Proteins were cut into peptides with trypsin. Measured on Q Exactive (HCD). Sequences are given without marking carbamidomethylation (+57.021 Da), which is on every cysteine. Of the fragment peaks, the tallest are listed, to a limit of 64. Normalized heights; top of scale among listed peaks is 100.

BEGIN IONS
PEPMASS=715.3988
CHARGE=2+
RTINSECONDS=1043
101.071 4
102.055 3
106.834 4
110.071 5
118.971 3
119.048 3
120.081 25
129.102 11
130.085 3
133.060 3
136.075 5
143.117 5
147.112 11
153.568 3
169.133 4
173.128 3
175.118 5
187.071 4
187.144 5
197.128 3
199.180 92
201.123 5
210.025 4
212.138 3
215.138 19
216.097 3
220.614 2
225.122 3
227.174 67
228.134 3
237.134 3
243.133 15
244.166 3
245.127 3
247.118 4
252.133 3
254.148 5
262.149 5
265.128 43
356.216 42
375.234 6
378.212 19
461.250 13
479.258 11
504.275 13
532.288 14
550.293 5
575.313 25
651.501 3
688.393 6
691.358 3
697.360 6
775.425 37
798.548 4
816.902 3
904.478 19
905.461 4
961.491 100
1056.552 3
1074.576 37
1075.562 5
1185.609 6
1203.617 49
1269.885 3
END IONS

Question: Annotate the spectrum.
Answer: 175.118 = y1 +R; 262.149 = y2 +S; 375.234 = y3 +I; 504.275 = y4 +E; 575.313 = y5 +A; 688.393 = y6 +I; 775.425 = y7 +S; 904.478 = y8 +E; 961.491 = y9 +G; 1074.576 = y10 +I; 1203.617 = y11 +E; 227.174 = b2 +LI; 356.216 = b3 +E; 245.127 = y2-17; 1185.609 = y11-18; 199.180 = a2; 173.128 = int(SI-28); 187.071 = int(GE); 201.123 = int(SI); 215.138 = int(IE-28); 225.122 = int(IE-18); 243.133 = int(IE); 102.055 = imm(E)

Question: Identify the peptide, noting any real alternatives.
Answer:
1. LIEIGESIAEISR, confident, 99%

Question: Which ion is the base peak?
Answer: m/z 961.491 represents y9, namely the last 9 residues (GESIAEISR), charge 1+.

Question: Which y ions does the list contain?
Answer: y1, y2, y3, y4, y5, y6, y7, y8, y9, y10 and y11.